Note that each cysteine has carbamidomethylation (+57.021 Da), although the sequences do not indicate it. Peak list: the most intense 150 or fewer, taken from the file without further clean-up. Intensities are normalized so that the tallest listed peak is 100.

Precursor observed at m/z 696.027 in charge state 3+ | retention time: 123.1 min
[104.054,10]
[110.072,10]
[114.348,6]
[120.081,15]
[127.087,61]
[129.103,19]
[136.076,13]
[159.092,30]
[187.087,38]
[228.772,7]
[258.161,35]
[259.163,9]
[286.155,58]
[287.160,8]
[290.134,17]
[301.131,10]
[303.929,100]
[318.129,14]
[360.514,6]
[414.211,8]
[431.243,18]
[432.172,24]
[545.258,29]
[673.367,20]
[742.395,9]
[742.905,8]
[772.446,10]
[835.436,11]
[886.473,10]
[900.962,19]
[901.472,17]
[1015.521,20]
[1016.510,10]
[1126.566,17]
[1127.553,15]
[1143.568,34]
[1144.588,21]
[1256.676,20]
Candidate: VWMWNLIQENVLEHFK, 0.99
Modifications: none
Elemental formula: C99H144N24O24S
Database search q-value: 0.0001
Protein match: Methylmalonic aciduria type A homolog, mitochondrial (Mmaa, Q8C7H1)
Residues: 362-377
Residues whose order the peaks leave open: V1-W2, N5-L6, L12-E13, H14-K16
Peak assignments: 431.243 [y3] | 673.367 [y5] | 772.446 [y6] | 886.473 [y7] | 1015.521 [y8] | 1143.568 [y9] | 1256.676 [y10] | 742.395 [y12++] | 835.436 [y13++] | 900.962 [y14++] | 286.155 [b2] | 129.103 [y1-H2O] | 414.211 [y3-NH3] | 1126.566 [y9-NH3] | 258.161 [a2] | 290.134 [int WM-CO] | 301.131 [int WN] | 318.129 [int WM] | 432.172 [int MWN] | 545.258 [int MWNL] | 104.054 [Imm-M] | 110.072 [Imm-H] | 120.081 [Imm-F] | 159.092 [Imm-W] | 259.163 [a2 M+1] | 287.160 [b2 M+1]

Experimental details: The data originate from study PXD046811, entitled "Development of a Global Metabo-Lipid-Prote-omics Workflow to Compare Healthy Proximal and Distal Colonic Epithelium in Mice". Material from Mus musculus was analysed. Sample details: genotype: wild type; health: healthy. The proteins underwent trypsin digestion. Instrument: Q Exactive HF-X, HCD.